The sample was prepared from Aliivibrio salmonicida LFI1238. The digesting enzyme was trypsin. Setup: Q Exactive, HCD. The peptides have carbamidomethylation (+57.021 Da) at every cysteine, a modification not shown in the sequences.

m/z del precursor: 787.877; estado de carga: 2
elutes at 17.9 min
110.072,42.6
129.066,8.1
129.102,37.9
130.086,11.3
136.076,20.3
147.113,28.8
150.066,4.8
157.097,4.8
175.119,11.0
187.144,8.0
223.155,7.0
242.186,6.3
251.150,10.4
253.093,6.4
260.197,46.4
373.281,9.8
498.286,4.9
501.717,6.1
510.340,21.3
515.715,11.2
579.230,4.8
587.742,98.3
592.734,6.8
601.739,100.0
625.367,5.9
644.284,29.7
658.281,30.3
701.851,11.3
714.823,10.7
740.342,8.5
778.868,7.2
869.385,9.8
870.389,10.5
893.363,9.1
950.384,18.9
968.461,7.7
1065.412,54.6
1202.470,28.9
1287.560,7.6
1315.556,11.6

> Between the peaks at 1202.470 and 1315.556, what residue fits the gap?
A residue mass of 113.084, that of leucine or isoleucine (L/I), matches the observed gap of 113.086.

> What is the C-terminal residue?
Lysine, K.

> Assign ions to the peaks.
y1 147.113
y2 260.197
y3 373.281
y4 510.340
y5 625.367
y8++ 498.286
y11++ 701.851
b8 950.384
b9 1065.412
b10 1202.470
b10++ 601.739
b11 1315.556
b11++ 658.281
b12++ 714.823
y1-H2O 129.102
y1-NH3 130.086
y2-H2O 242.186
b10-H2O++ 592.734
a11 1287.560
p-H2O++ 778.868
internal-HI-CO 223.155
internal-HI 251.150
internal-DH 253.093
immonium H 110.072
immonium Y 136.076

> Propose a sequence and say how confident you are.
{"GDYEDRVDDHIIK": "99%"}

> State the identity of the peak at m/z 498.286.
Ion: y8++. m/z: 498.286. Corresponds to the last 8 residues (RVDDHIIK), charge 2+.

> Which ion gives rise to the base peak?
The peak at m/z 601.739 belongs to b10++, i.e. the first 10 residues (GDYEDRVDDH), charge 2+.